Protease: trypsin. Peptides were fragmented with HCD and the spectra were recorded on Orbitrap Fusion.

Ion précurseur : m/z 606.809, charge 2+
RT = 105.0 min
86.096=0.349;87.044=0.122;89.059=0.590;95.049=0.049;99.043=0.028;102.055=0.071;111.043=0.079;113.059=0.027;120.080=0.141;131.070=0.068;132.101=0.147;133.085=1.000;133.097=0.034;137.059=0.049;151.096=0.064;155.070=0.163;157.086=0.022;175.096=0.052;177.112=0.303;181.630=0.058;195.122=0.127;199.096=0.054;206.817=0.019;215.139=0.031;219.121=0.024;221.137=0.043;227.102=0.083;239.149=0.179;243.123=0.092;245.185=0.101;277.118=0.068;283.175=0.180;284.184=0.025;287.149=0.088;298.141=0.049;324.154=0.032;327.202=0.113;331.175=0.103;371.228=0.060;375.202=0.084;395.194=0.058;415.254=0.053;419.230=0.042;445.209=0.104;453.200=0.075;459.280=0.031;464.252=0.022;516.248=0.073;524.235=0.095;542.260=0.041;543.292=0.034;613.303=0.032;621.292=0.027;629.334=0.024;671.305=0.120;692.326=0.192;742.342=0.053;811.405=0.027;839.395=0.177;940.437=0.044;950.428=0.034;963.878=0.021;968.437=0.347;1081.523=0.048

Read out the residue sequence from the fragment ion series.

The precursor at m/z 606.809, charge 2+, has a neutral mass of 1211.603 Da.

For the b series, read from the N-terminus and start from a proton (1.007):
b ion 298.141: +297.134 = a gap of unknown composition
b ion 395.194: +97.053 = P
b ion 524.235: +129.041 = E
b ion 621.292: +97.057 = P
b ion 692.326: +71.034 = A
b ion 839.395: +147.069 = F
b ion 968.437: +129.042 = E
b ion 1081.523: +113.086 = L/I
From the last b ion up to MH+ less water: 113.08 = L/I

The steps fix <297.134>PEPAFELL, where a mass stands for residues that they leave open. Mass does not tell L from I, so L stands for either.

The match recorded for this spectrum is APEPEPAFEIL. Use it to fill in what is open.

- APE: calculated 297.132, observed 297.134
Total: 1211.607 Da calculated, 1211.603 Da from the precursor.

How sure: 99%
Fragment assignments:
86.10 → immonium L/I
102.06 → immonium E
120.08 → immonium F
132.10 → y1
245.19 → y2
298.14 → b3
324.15 → internal PEP
395.19 → b4
445.21 → internal EPAF
453.20 → internal PEPE
524.24 → b5
542.26 → internal PEPAF
621.29 → b6
671.31 → internal PEPAFE
692.33 → b7
811.41 → a8
839.40 → b8
940.44 → a9
950.43 → b9-H2O
968.44 → b9
1081.52 → b10